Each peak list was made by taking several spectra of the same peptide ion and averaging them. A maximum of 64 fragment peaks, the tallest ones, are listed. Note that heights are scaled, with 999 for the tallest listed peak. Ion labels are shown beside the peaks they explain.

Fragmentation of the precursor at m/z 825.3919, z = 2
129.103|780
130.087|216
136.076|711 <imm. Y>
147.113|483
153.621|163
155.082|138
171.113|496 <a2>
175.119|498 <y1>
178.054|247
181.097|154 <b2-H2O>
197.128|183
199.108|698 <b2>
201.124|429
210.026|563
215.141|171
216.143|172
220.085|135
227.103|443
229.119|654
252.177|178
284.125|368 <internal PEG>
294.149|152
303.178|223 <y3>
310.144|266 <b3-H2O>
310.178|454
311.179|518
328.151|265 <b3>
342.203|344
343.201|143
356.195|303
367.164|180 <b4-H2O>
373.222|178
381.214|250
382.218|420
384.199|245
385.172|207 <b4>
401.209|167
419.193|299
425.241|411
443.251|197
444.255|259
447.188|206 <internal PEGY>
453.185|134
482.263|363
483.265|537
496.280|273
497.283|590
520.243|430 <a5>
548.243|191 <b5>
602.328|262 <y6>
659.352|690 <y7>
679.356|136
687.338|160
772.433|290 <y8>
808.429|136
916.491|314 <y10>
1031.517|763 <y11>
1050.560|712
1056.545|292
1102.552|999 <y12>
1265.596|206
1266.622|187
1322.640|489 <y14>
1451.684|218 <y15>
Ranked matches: {"TPEGYAS[+27.9949]GSLGPTTAGR": "95%"}
Elemental formula: C69H108N20O27
Calculated mass: 1648.7693 Da
Source protein: Fumarate hydratase class I, aerobic (fumA, P0AC33)

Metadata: The specimen is from Escherichia coli. For these spectra the fragmentation method was HCD.